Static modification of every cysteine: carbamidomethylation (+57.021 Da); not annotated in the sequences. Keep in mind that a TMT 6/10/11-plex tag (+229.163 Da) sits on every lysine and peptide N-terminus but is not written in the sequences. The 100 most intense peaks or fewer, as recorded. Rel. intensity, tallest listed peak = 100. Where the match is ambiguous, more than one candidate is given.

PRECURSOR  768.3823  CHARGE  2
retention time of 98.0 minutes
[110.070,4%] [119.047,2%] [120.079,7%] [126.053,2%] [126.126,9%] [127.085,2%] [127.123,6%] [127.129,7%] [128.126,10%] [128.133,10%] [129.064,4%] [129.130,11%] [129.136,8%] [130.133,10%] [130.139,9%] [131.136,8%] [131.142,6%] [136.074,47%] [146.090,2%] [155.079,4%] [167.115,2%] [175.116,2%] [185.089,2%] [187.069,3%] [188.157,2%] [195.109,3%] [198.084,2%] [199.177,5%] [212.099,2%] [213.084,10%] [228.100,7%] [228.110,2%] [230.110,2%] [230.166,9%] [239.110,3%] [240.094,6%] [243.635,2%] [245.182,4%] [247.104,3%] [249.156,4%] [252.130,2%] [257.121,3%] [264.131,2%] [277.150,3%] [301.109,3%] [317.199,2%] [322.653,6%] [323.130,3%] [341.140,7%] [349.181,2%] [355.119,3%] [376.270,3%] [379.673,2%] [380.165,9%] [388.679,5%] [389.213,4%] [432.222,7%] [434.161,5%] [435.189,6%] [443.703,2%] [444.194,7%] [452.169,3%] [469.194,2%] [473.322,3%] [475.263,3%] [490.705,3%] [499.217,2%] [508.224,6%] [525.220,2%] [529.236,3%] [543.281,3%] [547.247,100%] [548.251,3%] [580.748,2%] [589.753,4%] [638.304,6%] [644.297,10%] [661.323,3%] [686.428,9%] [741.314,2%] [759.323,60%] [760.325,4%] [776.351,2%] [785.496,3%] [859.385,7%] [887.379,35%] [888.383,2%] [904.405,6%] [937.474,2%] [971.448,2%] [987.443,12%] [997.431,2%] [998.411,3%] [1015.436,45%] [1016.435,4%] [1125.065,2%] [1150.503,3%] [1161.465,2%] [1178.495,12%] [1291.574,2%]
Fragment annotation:
245.182: y2
317.199: b1
432.222: b2
547.247: b3
644.297: b4
759.323: b5
887.379: b6
1015.436: b7
1178.495: b8
1291.574: b9
529.236: b3-H2O
741.314: b5-H2O
997.431: b7-H2O
998.411: b7-NH3
1161.465: b8-NH3
859.385: a6
987.443: a7
1150.503: a8
185.089: int(DP-CO)
213.084: int(DP)
249.156: int(YL-CO)
257.121: int(QQ)
277.150: int(YL)
341.140: int(PDQ)
469.194: int(PDQQ)
136.074: Y immonium
230.166: whole tag
126.126: tag reporter
127.123: tag reporter
127.129: tag reporter
128.126: tag reporter
128.133: tag reporter
129.130: tag reporter
129.136: tag reporter
130.133: tag reporter
130.139: tag reporter
131.136: tag reporter
131.142: tag reporter
548.251: b3 isotope
760.325: b5 isotope
888.383: b6 isotope
1016.435: b7 isotope
Putative peptide: SDDPDQQYLIL
Probability: 0.99
Next best: none
Mods: only the fixed ones
Molecular formula: C65[13C]4H107N14[15N]O24
Theoretical neutral mass: 1534.7718 Da
Error: -14.2 ppm
Cleavages seen: 9 of 10
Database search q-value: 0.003
Source protein: Vacuolar protein sorting-associated protein 35 (Vps35, Q9EQH3)
Location: 500-510
Species: Mus musculus
Measured neutral mass: 1534.750 Da
Cleavage: one end was not made by the enzyme
Residues whose order the peaks leave open: none

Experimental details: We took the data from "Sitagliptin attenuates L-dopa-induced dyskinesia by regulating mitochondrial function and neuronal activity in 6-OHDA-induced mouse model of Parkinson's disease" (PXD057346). The sample was sourced from Mus musculus. Recorded for this sample: run type: fraction series; material: striatum; mixed conditions: vehicle + L-dopa and sitagliptin + L-dopa; fraction: fraction 05. Protein cleavage by trypsin. MS/MS on Orbitrap Exploris 240, fragmentation by HCD.